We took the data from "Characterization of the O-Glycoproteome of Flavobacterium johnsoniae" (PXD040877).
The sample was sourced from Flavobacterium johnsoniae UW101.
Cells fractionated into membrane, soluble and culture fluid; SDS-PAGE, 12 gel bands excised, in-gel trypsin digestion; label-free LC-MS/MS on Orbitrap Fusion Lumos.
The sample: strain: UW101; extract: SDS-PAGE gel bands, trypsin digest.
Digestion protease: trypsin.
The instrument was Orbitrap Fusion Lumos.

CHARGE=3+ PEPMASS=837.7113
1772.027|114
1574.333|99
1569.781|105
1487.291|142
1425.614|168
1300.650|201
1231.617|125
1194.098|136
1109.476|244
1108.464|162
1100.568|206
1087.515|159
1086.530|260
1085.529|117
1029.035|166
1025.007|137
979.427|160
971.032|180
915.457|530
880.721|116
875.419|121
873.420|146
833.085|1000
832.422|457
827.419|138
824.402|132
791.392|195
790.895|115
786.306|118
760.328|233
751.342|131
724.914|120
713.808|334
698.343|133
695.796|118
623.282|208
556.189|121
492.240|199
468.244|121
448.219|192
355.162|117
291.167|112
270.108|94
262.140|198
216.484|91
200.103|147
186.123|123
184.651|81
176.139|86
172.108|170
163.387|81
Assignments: 291.17 = y3 +SGK | 492.24 = y6 +SGG | 623.28 = y7 +M | 751.34 = y8 +Q | 979.43 = y10 +NN | 1108.46 = y11 +E | 1425.61 = y14 +PGY | 760.33 = b7 | 873.42 = b8 +I | 1086.53 = b10 +VN | 186.12 = y2-H2O
ID: MKEDGQAIVNPGYENNQMSGGSGK
Confidence: 90%
Modifications: none; Chemical formula: C102H163N31O39S2; Matched intensity: 21%; Backbone bonds with an ion: 9 of 23; Source protein: YD repeat protein (Fjoh_0606, A5FMC0); Position in protein: 3588-3611; Measured neutral mass: 2510.112 Da